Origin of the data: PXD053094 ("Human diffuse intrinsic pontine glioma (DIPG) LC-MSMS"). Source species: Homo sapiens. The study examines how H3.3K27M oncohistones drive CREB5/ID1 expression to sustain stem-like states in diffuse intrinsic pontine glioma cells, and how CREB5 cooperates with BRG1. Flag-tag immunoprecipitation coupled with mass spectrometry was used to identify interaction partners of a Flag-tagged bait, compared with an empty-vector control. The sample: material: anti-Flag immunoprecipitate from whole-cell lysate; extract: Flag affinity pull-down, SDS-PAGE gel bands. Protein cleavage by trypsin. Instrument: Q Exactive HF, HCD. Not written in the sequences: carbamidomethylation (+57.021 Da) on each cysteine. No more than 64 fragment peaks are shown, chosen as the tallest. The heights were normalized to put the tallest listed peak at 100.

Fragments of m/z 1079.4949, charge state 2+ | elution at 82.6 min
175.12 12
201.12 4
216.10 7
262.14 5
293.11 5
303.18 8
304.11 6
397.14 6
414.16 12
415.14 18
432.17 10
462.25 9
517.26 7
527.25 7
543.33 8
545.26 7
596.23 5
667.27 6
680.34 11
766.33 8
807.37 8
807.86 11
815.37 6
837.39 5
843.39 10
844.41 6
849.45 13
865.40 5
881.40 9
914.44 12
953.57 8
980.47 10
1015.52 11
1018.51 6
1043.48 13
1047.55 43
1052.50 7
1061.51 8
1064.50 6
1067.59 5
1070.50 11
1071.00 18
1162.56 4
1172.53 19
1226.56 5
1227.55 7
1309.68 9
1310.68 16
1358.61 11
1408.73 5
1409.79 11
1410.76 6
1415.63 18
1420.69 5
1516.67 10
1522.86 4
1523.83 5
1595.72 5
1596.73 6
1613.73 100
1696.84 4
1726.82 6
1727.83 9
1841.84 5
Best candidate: QSTDLPTGWEEAYTFEGAR
Chance of being right: 99%
Molecular formula: C95H136N24O34; Monoisotopic mass: 2156.9651 Da; Explained intensity: 55%; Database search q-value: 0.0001; From protein: Pleckstrin homology domain-containing family A member 5 (PLEKHA5, Q9HAU0); Observed mass: 2156.975 Da
Assigned peaks:
175.12 12 y1+
201.12 4 none
216.10 7 b2+
262.14 5 none
293.11 5 none
303.18 8 y3+
304.11 6 internal STD
397.14 6 none
414.16 12 b4-H2O+
415.14 18 b4-NH3+
432.17 10 b4+
462.25 9 none
517.26 7 a5+
527.25 7 b5-H2O+
543.33 8 none
545.26 7 b5+
596.23 5 none
667.27 6 none
680.34 11 y6+
766.33 8 none
807.37 8 y14++
807.86 11 none
815.37 6 none
837.39 5 none
843.39 10 y7+
844.41 6 none
849.45 13 none
865.40 5 none
881.40 9 none
914.44 12 y8+
953.57 8 none
980.47 10 none
1015.52 11 none
1018.51 6 none
1043.48 13 y9+
1047.55 43 none
1052.50 7 none
1061.51 8 none
1064.50 6 none
1067.59 5 none
1070.50 11 precursor-H2O++
1071.00 18 precursor-NH3++
1162.56 4 none
1172.53 19 y10+
1226.56 5 none
1227.55 7 none
1309.68 9 none
1310.68 16 none
1358.61 11 y11+
1408.73 5 none
1409.79 11 none
1410.76 6 none
1415.63 18 y12+
1420.69 5 none
1516.67 10 y13+
1522.86 4 none
1523.83 5 none
1595.72 5 y14-H2O+
1596.73 6 y14-H2O+ isotope
1613.73 100 y14+
1696.84 4 none
1726.82 6 y15+
1727.83 9 y15+ isotope
1841.84 5 y16+